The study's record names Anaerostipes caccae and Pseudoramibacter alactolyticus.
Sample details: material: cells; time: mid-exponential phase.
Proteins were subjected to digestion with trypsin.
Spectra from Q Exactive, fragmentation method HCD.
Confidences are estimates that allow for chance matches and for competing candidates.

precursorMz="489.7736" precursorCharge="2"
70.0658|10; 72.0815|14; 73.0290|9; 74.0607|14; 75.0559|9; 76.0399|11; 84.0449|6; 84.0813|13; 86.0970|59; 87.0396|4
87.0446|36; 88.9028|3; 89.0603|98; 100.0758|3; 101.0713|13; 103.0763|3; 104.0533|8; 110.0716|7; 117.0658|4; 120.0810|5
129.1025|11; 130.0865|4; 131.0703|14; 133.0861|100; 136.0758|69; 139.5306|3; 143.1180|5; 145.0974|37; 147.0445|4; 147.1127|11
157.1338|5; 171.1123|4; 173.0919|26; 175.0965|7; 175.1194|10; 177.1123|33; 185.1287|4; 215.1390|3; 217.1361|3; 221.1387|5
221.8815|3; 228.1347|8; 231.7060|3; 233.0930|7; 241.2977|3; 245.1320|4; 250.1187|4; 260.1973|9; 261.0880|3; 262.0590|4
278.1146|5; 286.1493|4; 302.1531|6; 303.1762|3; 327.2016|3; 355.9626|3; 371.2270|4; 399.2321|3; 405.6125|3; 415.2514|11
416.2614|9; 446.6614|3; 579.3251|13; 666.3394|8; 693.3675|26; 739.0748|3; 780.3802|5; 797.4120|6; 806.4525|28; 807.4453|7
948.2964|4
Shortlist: {"TALNYLQR": "very high"}
Modifications: none | Monoisotopic mass: 977.5294 Da | Share of listed intensity explained: 36% | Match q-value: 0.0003 | Order not shown by the fragments: T1-A2
Ion assignments: 136.0758 = imm Y | 86.0970 = imm L/I | 145.0974 = a2 | 806.4525 = y6 | 693.3675 = y5 | 173.0919 = b2 | 74.0607 = a1 | 579.3251 = y4 | 101.0713 = imm Q | 175.1194 = y1 | 416.2614 = y3 | 84.0449 = imm Q-NH3 | 286.1493 = y2-NH3 | 303.1762 = y2 | 399.2321 = y3-NH3